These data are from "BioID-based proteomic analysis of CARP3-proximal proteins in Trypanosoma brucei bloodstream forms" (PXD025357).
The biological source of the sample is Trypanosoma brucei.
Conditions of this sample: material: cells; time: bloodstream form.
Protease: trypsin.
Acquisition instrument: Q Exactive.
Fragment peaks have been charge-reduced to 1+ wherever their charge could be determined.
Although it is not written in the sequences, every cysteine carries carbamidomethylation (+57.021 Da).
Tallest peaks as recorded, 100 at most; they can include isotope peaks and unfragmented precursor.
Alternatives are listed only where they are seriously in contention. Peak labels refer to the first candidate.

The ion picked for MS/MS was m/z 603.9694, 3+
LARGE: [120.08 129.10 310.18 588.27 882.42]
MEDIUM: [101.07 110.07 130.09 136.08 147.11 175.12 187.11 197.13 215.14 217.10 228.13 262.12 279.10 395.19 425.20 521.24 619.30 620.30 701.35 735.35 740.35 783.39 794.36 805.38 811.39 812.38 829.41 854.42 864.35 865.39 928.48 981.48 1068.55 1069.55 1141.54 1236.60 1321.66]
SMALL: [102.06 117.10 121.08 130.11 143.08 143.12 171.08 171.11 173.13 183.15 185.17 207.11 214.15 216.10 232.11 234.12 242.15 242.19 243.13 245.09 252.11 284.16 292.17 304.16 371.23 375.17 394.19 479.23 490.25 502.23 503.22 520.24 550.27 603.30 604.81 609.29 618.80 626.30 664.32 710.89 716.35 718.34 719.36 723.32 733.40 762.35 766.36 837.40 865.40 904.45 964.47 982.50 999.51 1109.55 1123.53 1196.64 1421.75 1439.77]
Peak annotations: y1 +K (147.11); y2 +Y (310.18); y3 +D (425.20); y4 +Y (588.27); y5 +I (701.35); y6 +Q (829.41); y7 +V (928.48); y8 +A (999.51); y11 +HNA (1321.66); b2 +FN (262.12); b5 +VQH (626.30); b6 +N (740.35); b7 +A (811.39); b8 +A (882.42); b9 +V (981.48); b10 +Q (1109.55); y1-H2O (129.10); y1-NH3 (130.09); y2-H2O (292.17); y6-NH3 (812.38); y12-H2O^2 (716.35); b2-NH3 (245.09); b6-NH3 (723.32); b7-NH3 (794.36); b8-NH3 (865.40); b9-NH3 (964.47); a2 (234.12); a7 (783.39); a8 (854.42); internal AA (143.08); internal AV-CO (143.12); internal AV (171.11); internal QI-CO (214.15); internal VQ (228.13); internal QI (242.15); internal HN (252.11); internal YD (279.10); internal HNAA (394.19); internal NVQH (479.23); internal QIYD (520.24); imm(Q) (101.07); imm(H) (110.07); imm(F) (120.08); imm(Y) (136.08); imm(F) iso1 (121.08); y1-H2O iso1 (130.11)
Proposed sequence: FNVQHNAAVQIYDYK, probability 99%
Modifications: none | Formula: C83H120N22O24 | Mass error: +1.0 ppm | Matched intensity: 64% | Taxon: Trypanosoma brucei | Precursor neutral mass: 1808.886 Da